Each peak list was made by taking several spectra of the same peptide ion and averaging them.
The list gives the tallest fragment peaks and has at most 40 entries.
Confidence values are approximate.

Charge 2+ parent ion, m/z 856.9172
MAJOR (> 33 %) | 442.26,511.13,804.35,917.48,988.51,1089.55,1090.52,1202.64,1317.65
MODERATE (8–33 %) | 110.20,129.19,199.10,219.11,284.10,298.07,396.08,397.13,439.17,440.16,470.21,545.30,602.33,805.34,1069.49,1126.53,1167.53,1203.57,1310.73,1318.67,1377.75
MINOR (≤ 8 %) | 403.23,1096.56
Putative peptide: [+42.0106]-SEHDLTALMAAQLDR
ID confidence: very high, 99%
Elemental formula: C71H117N21O26S
Calculated monoisotopic mass: 1711.8199 Da
Share of listed intensity explained: 72%
Cleavages seen: 8 of 14
Order not fixed by the main ion series: S1-H3, M9-A10, A11-Q12, L13-R15
Fragment ions:
imm H 110.20
b3 396.08
b3 13C 397.13
y3 403.23
b4 511.13
y10++ 545.30
y5 602.33
y7 804.35
y7 13C 805.34
y8 917.48
y9 988.51
y10 1089.55
y10 13C 1090.52
y11 1202.64
y11 13C 1203.57
b12 1310.73
y12 1317.65
y12 13C 1318.67

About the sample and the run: Taxon: Zea mays. The spectra were recorded with HCD fragmentation. The fragment scans are low resolution (about ±0.5 m/z).